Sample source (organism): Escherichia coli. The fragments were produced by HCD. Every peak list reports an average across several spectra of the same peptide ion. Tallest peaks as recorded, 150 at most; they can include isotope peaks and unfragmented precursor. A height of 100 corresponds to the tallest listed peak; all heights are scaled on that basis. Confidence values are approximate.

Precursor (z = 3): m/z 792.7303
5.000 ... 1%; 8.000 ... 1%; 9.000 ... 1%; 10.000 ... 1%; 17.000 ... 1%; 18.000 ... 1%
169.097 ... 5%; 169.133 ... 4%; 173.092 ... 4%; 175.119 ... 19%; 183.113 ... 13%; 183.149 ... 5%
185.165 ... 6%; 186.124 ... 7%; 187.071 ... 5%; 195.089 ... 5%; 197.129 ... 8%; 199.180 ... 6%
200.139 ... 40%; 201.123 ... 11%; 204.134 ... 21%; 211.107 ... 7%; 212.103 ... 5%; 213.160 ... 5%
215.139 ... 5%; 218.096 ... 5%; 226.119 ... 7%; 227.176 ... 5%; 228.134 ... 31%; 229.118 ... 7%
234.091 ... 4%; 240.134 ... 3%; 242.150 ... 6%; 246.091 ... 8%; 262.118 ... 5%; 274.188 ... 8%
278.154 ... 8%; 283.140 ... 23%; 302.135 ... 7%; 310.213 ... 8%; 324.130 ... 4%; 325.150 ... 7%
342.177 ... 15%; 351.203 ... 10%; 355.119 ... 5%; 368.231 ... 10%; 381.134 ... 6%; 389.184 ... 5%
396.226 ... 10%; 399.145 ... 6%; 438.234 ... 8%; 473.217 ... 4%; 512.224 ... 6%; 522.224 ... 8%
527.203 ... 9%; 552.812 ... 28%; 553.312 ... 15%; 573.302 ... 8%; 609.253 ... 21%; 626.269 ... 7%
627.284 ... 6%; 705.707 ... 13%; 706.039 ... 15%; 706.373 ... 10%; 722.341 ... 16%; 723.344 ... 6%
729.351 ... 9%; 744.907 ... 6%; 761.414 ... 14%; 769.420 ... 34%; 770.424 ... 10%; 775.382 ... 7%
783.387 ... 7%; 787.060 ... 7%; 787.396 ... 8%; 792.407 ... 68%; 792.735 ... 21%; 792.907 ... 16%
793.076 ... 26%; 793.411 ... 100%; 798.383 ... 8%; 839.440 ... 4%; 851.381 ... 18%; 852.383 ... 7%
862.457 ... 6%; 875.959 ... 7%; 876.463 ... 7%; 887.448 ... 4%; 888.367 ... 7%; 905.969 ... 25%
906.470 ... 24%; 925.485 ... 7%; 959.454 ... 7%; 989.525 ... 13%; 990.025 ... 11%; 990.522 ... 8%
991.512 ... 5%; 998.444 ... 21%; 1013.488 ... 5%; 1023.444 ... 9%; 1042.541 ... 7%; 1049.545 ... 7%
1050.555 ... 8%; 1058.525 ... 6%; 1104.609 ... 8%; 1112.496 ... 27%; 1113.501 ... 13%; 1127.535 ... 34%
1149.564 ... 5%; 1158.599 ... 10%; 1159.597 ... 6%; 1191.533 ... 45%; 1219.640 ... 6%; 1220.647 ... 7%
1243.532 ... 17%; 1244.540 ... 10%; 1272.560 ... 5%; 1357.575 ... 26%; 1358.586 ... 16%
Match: C(+57.02)THGAVFDVAVDIRPNSVSFGK (prob. 90%)
Elemental formula: C104H162N30O32S | Theoretical neutral mass: 2375.1692 Da | Protein match: dTDP-4-dehydrorhamnose 3,5-epimerase (rfbC, P37745) | Protein's organism: Escherichia coli | Order taken from the database: C1-T2, G4-A5, F7-D8, V9-V11, I13-V18, G21-K22
Peak annotations: 204.134 -> y2, 351.203 -> y3, 438.234 -> y4, 1104.609 -> y10, 552.812 -> y10++, 1219.640 -> y11, 744.907 -> y14++, 875.959 -> y16++, 925.485 -> y17++, 989.525 -> y19++, 705.707 -> y20+++, 399.145 -> b3, 527.203 -> b5, 626.269 -> b6, 888.367 -> b8, 1272.560 -> b12, 1013.488 -> b19++, 186.124 -> y2-H2O, 211.107 -> y4-NH3++, 1049.545 -> y20-NH3++, 381.134 -> b3-H2O, 234.091 -> a2, 787.060 -> precursor-NH3+++, 792.735 -> precursor+++, 553.312 -> y10++ isotope, 706.039 -> y20+++ isotope, 706.373 -> y20+++ 2nd isotope, 787.396 -> precursor-NH3+++ isotope, 793.076 -> precursor+++ isotope, 876.463 -> y16++ isotope, 990.025 -> y19++ isotope, 990.522 -> y19++ 2nd isotope, 1220.647 -> y11 isotope